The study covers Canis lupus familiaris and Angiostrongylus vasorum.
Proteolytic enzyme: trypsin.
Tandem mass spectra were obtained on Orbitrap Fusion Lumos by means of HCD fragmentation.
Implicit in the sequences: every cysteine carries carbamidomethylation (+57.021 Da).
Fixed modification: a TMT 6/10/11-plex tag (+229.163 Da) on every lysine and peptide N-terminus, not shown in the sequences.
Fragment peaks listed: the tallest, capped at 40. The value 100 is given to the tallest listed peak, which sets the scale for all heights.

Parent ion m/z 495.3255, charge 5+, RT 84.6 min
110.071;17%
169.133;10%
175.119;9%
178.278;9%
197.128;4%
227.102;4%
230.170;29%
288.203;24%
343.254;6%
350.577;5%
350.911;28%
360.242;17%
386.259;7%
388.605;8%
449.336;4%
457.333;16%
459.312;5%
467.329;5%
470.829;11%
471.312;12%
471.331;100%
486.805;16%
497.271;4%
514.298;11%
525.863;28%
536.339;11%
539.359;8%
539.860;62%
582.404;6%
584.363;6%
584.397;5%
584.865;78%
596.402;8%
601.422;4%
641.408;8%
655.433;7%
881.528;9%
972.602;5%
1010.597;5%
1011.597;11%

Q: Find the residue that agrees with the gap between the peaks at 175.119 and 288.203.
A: The difference is 113.084, which corresponds to leucine or isoleucine (L/I), residue mass 113.084.

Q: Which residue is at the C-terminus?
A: That is arginine (R).

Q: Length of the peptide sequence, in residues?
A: It has 15 residues.

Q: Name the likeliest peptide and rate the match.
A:
1. LQIKHLLPVTKPEIR, 99%

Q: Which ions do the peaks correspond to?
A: [(110.071, "imm(H)"), (169.133, "PV-CO internal"), (175.119, "y1"), (197.128, "PV internal"), (227.102, "PE internal"), (230.170, "intact tag"), (288.203, "y2"), (343.254, "b1"), (360.242, "b5(3+)"), (459.312, "TK internal"), (471.312, "b2"), (471.331, "b4(2+)"), (486.805, "y6(2+)"), (497.271, "y4-NH3"), (514.298, "y4"), (536.339, "y7(2+)"), (539.860, "b5(2+)"), (584.363, "KPE internal"), (584.397, "b3"), (584.865, "y8(2+)"), (596.402, "b6(2+)"), (641.408, "y9(2+)"), (655.433, "PVTK internal"), (881.528, "PVTKPE internal"), (972.602, "y6")]

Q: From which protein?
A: Complement C5 (C5, A0A8I3NVC1, Canis lupus), residues 751 to 765 (other genes whose proteins hold it: 1).

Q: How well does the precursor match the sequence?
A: Taking 495.3258 as the calculated m/z, the error equals -0.5 ppm.

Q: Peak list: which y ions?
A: y1, y2, y4, y6, y7, y8 and y9.

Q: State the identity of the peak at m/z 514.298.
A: m/z: 514.298 | Ion: y4 | Description: the last 4 residues (PEIR), charge 1+